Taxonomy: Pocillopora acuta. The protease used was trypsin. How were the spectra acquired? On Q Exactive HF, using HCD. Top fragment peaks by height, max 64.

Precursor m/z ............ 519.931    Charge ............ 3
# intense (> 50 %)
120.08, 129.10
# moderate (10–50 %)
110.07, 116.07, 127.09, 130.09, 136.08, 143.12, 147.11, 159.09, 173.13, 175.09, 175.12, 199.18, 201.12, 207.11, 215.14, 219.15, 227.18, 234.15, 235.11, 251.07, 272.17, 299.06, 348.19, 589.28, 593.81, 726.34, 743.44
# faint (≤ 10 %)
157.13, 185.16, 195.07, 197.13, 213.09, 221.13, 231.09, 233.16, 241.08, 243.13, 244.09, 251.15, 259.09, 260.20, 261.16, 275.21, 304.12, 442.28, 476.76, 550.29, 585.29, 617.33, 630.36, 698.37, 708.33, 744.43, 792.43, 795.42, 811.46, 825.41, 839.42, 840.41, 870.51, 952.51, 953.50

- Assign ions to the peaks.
  147.11 [y1], 234.15 [y2], 589.28 [y5], 726.34 [y6], 839.42 [y7], 952.51 [y8], 476.76 [y8(2+)], 550.29 [y9(2+)], 593.81 [y10(2+)], 259.09 [b2], 129.10 [y1-H2O], 130.09 [y1-NH3], 708.33 [y6-H2O], 585.29 [y10-NH3(2+)], 241.08 [b2-H2O], 231.09 [a2], 348.19 [int. LSF], 110.07 [Imm-H], 120.08 [Imm-F]

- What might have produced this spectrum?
  1. EELSFLLHPEESK, high, 99%

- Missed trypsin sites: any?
  Missed sites: 0.

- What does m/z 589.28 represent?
  You are looking at y5 at m/z 589.28, which corresponds to the last 5 residues (PEESK), charge 1+.